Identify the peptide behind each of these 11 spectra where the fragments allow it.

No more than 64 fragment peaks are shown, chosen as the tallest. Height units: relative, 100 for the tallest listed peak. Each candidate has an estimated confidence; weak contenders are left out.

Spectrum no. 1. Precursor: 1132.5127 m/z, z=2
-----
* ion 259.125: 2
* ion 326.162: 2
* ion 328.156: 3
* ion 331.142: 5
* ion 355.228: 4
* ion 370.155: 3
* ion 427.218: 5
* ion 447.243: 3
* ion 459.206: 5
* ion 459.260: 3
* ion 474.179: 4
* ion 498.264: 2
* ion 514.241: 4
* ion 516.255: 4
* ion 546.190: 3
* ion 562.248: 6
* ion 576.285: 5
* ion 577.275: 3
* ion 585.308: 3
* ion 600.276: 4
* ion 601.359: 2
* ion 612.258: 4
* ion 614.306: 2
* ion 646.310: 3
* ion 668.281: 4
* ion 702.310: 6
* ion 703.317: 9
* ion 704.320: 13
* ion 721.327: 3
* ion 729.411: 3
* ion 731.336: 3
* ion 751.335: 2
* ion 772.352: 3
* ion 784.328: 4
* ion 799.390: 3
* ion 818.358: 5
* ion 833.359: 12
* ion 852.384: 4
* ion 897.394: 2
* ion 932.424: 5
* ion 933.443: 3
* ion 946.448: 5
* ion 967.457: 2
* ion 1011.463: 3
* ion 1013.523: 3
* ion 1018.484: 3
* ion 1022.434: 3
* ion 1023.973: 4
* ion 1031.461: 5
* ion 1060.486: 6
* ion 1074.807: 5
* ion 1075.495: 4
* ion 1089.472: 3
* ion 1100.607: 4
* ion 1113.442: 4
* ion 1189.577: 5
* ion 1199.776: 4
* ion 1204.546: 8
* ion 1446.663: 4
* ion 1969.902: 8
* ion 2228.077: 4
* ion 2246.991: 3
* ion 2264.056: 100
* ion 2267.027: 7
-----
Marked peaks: y6 (704.320) | y7 +E (833.359) | y8 +L (946.448) | b3 +MAQ (331.142) | b4 +Q (459.206) | b6 +ML (703.317) | b7 +D (818.358) | b9 +LE (1060.486) | y13-17^2 (772.352)
Likeliest peptide: MAQQMLDLEEQLEEEEAAR with an M+1 precursor (0.85) / another sequence or form (0.15)
Cleavages seen: 8 of 18
Measured neutral mass: 2263.011 Da (M+1 peak)

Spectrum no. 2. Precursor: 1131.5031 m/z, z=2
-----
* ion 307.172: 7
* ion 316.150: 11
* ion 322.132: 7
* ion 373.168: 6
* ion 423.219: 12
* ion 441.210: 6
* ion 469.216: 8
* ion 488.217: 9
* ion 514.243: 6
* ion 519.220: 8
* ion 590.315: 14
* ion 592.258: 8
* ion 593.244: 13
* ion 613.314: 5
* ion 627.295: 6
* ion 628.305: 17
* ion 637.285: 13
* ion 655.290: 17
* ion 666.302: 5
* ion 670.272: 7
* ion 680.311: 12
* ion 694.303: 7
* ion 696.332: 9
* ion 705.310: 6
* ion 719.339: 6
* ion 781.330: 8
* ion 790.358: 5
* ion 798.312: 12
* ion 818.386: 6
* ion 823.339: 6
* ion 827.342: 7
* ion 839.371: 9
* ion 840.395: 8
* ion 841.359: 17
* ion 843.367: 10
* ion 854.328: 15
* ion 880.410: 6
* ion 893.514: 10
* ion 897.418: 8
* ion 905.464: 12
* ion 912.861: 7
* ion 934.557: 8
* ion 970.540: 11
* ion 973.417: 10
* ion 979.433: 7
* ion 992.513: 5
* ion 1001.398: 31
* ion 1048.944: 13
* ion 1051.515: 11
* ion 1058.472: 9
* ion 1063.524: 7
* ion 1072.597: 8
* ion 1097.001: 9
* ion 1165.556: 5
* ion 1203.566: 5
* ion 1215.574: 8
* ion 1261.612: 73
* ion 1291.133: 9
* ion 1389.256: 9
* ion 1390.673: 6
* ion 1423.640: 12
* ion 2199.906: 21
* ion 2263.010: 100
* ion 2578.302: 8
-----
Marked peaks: y6 (590.315) | y10 (1063.524) | y12 +PT (1261.612) | y15^2 +WWC[Carbamidomethyl] (897.418) | b4 (469.216) | b5 +W (655.290) | b6 +W (841.359) | b7 +C[Carbamidomethyl] (1001.398) | y9-17^2 (488.217) | y18-18^2 (1048.944) | b5-18 (637.285) | a5 (627.295)
Likeliest peptide: FTGYWWC[Carbamidomethyl]PTASWEGSEGLK (0.90)
Cleavages seen: 6 of 18
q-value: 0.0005
From protein: Dipeptidyl peptidase 9 (DPP9, Q86TI2)
Measured neutral mass: 2260.992 Da

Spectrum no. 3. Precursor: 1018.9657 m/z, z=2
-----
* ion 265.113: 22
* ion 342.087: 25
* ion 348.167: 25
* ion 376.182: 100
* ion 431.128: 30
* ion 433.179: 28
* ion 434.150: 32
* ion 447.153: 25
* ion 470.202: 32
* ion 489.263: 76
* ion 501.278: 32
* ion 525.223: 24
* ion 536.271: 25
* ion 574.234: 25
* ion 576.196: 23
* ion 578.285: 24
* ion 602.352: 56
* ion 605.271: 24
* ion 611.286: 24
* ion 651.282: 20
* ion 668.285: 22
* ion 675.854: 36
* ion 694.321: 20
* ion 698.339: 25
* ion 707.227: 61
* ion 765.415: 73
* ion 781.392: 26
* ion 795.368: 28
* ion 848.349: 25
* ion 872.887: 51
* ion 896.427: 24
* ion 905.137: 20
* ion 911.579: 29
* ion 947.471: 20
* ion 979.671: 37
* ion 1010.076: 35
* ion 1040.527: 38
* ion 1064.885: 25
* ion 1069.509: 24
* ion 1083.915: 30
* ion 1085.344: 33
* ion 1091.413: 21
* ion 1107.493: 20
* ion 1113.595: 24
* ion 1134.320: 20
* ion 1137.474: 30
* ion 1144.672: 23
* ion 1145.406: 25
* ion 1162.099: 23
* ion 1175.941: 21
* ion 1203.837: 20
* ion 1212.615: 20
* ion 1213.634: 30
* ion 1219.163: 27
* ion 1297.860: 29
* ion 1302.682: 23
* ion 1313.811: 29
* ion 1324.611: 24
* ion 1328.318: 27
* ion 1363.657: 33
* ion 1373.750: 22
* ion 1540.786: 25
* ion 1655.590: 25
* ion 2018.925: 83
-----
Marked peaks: y3 +DNK (376.182) | y4 +I (489.263) | y5 +I (602.352) | y6 +Y (765.415) | y8 +FQ (1040.527) | y10 +TA (1212.615) | b6-17 (576.196) | b7-17 (707.227)
Likeliest peptide: GC[Carbamidomethyl]NGGFMTTAFQYIIDNK (0.90)
Cleavages seen: 6 of 17
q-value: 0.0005
From protein: Cathepsin S (CTSS, P25774)
Measured neutral mass: 2035.917 Da

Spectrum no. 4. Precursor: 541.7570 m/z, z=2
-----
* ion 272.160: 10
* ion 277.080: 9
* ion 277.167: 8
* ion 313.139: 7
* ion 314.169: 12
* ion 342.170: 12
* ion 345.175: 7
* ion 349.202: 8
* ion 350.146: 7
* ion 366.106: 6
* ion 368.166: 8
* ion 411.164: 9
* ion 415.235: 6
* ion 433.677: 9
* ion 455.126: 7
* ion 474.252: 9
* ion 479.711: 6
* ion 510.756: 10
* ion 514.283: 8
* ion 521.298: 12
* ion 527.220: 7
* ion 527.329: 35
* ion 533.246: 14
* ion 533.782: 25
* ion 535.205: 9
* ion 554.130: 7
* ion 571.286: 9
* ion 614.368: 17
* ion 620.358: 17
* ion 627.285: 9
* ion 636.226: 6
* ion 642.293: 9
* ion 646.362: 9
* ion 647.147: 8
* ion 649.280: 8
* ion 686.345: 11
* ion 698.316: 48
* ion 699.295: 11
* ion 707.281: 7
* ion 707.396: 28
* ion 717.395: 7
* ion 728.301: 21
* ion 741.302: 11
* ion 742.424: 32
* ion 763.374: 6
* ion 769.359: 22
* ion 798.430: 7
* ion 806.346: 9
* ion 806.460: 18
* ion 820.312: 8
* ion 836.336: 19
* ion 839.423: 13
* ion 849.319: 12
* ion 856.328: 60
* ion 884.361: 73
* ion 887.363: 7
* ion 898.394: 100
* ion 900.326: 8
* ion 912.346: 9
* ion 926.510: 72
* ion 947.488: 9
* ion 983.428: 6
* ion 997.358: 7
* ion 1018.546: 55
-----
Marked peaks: y5 (769.359) | y6 +E (898.394) | b3 +AIE (314.169) | p-17^2 (533.246)
Likeliest peptide: AIEHM[Oxidation]FYR (0.70) / another sequence or form (0.30)
Measured neutral mass: 1081.499 Da

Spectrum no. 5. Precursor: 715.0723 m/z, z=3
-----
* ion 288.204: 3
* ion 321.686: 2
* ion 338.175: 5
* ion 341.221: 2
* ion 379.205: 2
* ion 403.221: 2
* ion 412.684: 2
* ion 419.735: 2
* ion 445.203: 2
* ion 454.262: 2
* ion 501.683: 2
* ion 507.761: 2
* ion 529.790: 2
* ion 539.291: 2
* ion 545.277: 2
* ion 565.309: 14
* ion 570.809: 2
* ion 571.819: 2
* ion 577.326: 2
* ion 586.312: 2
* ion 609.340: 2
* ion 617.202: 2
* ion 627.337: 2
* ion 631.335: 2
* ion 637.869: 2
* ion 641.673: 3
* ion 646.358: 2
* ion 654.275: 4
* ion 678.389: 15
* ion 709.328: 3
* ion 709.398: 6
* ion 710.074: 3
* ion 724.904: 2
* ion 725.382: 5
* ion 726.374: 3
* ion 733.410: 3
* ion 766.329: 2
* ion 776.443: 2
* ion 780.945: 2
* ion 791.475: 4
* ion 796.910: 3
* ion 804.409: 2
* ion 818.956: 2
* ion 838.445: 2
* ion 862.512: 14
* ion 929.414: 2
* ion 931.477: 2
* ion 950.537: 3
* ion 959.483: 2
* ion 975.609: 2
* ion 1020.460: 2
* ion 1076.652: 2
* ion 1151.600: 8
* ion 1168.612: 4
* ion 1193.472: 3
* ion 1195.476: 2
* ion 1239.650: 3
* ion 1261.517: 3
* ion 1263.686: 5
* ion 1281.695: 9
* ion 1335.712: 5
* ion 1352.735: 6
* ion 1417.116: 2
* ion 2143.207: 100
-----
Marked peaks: y2 +IR (288.204) | y8 (862.512) | b4 (445.203) | b10 (1168.612) | b11 +L (1281.695) | b10-17 (1151.600) | b11-18 (1263.686) | b13-18^2 (725.382) | p-17^3 (709.398)
Likeliest peptide: [Gln->pyro-Glu]-QYVAHIMTLKLVSTSVTIR (0.60) / another sequence or form (0.40)
Measured neutral mass: 2142.195 Da

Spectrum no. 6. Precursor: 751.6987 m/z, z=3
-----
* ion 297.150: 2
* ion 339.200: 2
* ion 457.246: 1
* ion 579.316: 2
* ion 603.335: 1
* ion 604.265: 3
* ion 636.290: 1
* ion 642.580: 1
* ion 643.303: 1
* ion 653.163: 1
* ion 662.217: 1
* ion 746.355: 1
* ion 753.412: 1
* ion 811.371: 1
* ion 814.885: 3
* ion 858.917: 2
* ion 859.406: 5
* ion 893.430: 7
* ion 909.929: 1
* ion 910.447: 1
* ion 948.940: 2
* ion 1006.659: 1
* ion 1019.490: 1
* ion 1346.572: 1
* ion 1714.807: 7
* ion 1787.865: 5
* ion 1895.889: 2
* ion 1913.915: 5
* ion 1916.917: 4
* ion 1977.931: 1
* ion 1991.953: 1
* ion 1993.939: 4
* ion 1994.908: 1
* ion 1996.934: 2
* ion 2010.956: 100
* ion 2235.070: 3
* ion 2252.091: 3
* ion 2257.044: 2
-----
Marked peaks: y4 (603.335) | y6 +C[Carbamidomethyl]F (910.447) | y8^2 +HC[Carbamidomethyl] (604.265) | y13 (1714.807) | y14^2 +A (893.430) | y15 +Q (1913.915) | y16 +P (2010.956) | y15-18 (1895.889) | y15-17^2 (948.940) | y16-17 (1993.939) | internal LPQ (339.200)
Likeliest peptide: ELPQASGLLHHC[Carbamidomethyl]C[Carbamidomethyl]FYKHR (0.90)
Cleavages seen: 7 of 17
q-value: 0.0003
From protein: Amine oxidase [copper-containing] 3 (AOC3, Q16853)
Measured neutral mass: 2252.074 Da

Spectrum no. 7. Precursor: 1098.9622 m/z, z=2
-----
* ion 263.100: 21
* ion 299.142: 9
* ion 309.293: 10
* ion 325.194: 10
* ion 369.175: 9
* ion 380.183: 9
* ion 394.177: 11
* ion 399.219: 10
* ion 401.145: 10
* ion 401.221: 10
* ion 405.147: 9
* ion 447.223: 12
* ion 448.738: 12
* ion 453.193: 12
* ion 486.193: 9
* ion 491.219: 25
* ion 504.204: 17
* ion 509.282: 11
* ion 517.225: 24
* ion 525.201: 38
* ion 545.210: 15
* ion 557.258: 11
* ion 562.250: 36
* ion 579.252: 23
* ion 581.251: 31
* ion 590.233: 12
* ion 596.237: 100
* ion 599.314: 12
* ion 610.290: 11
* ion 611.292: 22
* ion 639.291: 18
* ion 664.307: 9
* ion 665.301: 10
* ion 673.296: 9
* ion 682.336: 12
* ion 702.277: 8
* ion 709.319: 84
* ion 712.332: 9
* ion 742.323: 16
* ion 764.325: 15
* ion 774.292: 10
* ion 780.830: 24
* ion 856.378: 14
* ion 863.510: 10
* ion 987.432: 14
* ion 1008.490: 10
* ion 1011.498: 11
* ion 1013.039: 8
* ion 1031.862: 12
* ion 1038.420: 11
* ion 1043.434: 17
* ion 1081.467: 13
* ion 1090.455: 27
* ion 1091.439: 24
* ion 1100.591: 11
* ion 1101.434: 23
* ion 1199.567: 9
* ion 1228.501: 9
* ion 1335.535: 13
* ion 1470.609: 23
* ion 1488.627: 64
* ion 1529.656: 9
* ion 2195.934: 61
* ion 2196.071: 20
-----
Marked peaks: y3 +C[Carbamidomethyl]SK (394.177) | y5 +QG (579.252) | y6 +Y (742.323) | y13 (1488.627) | b4 (491.219) | b6 +FA (709.319) | y13-18 (1470.609) | p-17^2 (1090.455) | internal DFDF (525.201)
Likeliest peptide: IDFDFAPGSFDDQYQGC[Carbamidomethyl]SK (0.90)
Cleavages seen: 5 of 18
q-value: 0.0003
From protein: Ecto-ADP-ribosyltransferase 4 (ART4, Q93070)
Measured neutral mass: 2195.910 Da

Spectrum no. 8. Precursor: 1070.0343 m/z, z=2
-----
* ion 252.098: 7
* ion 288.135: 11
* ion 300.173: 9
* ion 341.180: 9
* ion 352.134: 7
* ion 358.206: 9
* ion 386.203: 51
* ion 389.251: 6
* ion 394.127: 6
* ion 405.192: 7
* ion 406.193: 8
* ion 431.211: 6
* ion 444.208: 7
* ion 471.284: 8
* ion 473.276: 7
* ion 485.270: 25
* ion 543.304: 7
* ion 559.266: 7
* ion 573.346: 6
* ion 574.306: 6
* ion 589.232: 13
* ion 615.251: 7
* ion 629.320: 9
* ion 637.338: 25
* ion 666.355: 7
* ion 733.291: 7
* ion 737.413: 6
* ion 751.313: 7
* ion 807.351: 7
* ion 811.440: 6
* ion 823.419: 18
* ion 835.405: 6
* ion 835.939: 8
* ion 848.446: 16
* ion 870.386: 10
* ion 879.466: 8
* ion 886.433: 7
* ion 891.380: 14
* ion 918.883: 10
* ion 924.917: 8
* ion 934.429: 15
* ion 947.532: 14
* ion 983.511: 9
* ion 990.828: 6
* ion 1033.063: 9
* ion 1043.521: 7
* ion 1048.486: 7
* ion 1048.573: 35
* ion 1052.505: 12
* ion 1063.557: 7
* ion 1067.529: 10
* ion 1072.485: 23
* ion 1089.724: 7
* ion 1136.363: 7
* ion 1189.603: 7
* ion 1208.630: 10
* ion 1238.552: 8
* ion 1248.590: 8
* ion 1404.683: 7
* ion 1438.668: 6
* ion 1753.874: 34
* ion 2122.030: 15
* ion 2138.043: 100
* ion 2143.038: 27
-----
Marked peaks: y4 (471.284) | y7 +EFT (848.446) | y8 +V (947.532) | y9 +T (1048.573) | y16 (1753.874) | b4 (386.203) | b5 +V (485.270) | b7 +GS (629.320) | b9 +DM[Oxidation] (891.380) | a4 (358.206)
Likeliest peptide: GTQVVGSDM[Oxidation]TVTVEFTNPLK (0.90)
Cleavages seen: 8 of 19
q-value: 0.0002
From protein: Coagulation factor XIII A chain (F13A1, P00488)
Measured neutral mass: 2138.054 Da

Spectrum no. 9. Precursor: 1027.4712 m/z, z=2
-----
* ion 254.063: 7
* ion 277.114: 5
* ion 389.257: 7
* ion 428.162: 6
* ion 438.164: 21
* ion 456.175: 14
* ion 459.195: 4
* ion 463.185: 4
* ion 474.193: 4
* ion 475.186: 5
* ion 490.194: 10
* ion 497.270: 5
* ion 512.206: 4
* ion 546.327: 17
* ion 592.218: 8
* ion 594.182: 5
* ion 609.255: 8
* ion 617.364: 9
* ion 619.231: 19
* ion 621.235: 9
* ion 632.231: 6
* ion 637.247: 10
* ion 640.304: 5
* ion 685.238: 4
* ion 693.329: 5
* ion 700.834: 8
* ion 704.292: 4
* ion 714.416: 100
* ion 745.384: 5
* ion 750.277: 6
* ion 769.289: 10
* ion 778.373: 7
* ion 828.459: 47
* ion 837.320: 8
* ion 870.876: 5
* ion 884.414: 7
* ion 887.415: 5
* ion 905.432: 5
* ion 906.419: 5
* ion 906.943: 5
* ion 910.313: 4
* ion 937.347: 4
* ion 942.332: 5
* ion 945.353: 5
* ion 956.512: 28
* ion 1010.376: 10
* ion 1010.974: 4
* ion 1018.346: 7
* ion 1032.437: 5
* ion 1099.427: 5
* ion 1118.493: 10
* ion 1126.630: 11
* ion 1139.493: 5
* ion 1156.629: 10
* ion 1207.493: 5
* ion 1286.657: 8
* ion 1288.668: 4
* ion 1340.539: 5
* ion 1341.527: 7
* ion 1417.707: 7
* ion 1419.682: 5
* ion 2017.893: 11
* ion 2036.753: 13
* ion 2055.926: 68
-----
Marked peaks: y6 (546.327) | y7 +A (617.364) | y8 +P (714.416) | y9 +N (828.459) | y10 +Q (956.512) | y12 +VA (1126.630) | y13 +C[Carbamidomethyl] (1286.657) | y14 +M (1417.707) | y18^2 (905.432) | b6 (637.247) | b12 (1340.539) | y14-17^2 (700.834) | b5-18 (456.175) | b6-18 (619.231) | b7-18 (750.277) | b8-18 (910.313) | a6 (609.255)
Likeliest peptide: EDAGTYMC[Carbamidomethyl]VAQNPAGTALGK (0.90)
Cleavages seen: 9 of 19
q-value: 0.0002
From protein: Hemicentin-1 (HMCN1, Q96RW7)
Measured neutral mass: 2052.928 Da

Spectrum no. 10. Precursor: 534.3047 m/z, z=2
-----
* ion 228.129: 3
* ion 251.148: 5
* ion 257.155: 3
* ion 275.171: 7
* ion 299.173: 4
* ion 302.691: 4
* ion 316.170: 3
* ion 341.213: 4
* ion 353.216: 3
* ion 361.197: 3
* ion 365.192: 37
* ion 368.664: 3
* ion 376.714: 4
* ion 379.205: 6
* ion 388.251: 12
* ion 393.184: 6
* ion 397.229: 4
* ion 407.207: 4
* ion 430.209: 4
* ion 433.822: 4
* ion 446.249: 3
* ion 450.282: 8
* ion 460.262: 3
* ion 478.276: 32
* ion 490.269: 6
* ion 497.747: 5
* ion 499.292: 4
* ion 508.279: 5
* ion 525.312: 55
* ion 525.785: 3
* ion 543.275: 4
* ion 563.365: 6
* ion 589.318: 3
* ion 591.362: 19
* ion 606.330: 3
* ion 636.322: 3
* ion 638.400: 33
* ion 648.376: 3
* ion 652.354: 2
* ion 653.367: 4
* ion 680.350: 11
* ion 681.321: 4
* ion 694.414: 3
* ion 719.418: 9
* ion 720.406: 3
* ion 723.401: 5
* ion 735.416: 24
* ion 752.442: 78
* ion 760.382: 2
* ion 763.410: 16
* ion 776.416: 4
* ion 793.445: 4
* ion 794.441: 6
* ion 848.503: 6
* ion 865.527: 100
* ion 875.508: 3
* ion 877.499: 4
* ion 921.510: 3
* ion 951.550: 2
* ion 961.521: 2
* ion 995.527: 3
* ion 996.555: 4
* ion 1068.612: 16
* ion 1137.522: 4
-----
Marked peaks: y2 +QK (275.171) | y3 +I (388.251) | y4 +H (525.312) | y5 +L (638.400) | y6 +N (752.442) | y7 +I (865.527) | y8 +M (996.555) | b3 +AMI (316.170) | b4 +N (430.209) | b6 +LH (680.350) | b7 +I (793.445) | b7^2 (397.229) | b8 +Q (921.510) | y4-17 (508.279) | y6-17 (735.416) | y7-17 (848.503) | y8-17^2 (490.269) | b7-17 (776.416) | p-17^2 (525.785) | internal NLH (365.192) | internal INLH (478.276)
Likeliest peptide: AMINLHIQK (0.99)
Cleavages seen: 8 of 8
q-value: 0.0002
From protein: CDGSH iron-sulfur domain-containing protein 1 (CISD1, Q9NZ45)
Measured neutral mass: 1066.595 Da

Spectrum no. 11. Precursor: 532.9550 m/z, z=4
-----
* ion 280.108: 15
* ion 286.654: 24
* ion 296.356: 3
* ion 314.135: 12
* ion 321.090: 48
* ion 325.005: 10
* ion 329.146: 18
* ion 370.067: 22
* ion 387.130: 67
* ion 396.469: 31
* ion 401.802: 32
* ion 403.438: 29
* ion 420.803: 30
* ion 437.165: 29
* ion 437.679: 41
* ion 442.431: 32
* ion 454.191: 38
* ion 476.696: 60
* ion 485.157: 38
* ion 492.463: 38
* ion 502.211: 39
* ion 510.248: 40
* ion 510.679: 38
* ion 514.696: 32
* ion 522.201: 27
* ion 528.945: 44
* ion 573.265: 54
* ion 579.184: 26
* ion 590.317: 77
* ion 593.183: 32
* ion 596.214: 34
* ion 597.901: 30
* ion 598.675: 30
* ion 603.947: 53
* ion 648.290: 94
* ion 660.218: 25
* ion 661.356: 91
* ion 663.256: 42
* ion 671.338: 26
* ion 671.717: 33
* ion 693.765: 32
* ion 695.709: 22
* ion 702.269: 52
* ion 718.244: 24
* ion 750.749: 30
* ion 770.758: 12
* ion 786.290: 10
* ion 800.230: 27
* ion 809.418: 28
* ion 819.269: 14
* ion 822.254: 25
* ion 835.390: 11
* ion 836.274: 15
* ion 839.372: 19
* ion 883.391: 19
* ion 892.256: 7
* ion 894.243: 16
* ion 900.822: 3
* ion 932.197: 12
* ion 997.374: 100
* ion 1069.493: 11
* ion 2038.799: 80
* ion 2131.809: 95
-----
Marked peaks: y5 (661.356) | b8^2 (437.165)
Likeliest peptide: [Gln->pyro-Glu]-QKSDC[Carbamidomethyl]GVDC[Carbamidomethyl]C[Carbamidomethyl]C[Carbamidomethyl]DPTKC[Carbamidomethyl]R (0.60) / another sequence or form (0.40)
Measured neutral mass: 2127.791 Da

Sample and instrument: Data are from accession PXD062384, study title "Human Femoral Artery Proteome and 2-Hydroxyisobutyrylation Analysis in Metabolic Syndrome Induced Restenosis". The sample is from Homo sapiens. Protein cleavage by trypsin. Instrument | timsTOF Pro. Note that fragments of known charge are reported as if singly charged.